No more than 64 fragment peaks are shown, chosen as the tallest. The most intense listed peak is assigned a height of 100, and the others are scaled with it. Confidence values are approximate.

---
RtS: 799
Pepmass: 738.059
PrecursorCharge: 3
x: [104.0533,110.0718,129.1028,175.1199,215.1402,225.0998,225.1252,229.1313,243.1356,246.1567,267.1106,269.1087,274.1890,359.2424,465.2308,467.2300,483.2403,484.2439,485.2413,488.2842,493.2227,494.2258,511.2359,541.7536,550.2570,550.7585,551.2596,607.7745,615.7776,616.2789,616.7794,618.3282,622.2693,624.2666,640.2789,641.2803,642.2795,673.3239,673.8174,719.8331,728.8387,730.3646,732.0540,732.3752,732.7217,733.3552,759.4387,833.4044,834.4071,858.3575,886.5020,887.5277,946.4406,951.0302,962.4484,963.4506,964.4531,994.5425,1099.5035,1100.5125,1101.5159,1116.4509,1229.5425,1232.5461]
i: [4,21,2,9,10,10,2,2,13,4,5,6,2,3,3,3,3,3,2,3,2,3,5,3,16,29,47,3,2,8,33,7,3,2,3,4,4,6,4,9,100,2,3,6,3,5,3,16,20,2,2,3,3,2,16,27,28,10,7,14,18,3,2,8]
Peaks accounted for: 175.1199 y1 +R, 274.1890 y2 +V, 759.4387 y7, 887.5277 y8 +K, 886.5020 y16 2+, 951.0302 y17 2+ +E, 994.5425 y18 2+ +S, 225.0998 b2 +SH, 732.0540 precursor-H2O 3+, 110.0718 immonium H
ID: SHSEALNVETEKKVSVAEVR (prob. 90%)
Monoisotopic mass: 2211.1495 Da
Share of listed intensity explained: 11%
Backbone bonds with an ion: 7 of 19
Species: Acididesulfobacillus acetoxydans
Observed mass: 2211.155 Da
Likely co-fragmented peptide: ELMHETDEEIAR, charge 2, m/z 736.84; its peaks: 243.1356 b2, 246.1567 y2, 359.2424 y3, 488.2842 y4, 511.2359 b4, 640.2789 b5, 833.4044 y7, 962.4484 y8, 1099.5035 y9

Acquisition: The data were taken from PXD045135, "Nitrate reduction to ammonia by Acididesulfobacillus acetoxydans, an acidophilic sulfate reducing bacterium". The sample derives from Acididesulfobacillus acetoxydans. Experimental condition: strain: DSM 29876; material: cells; medium: anoxic basal medium with glycerol and yeast extract; time: mid-exponential phase; treatment: nitrate as electron acceptor (20 mM nitrate). Proteins were digested with trypsin. Run on Orbitrap Exploris 480, fragmented with HCD.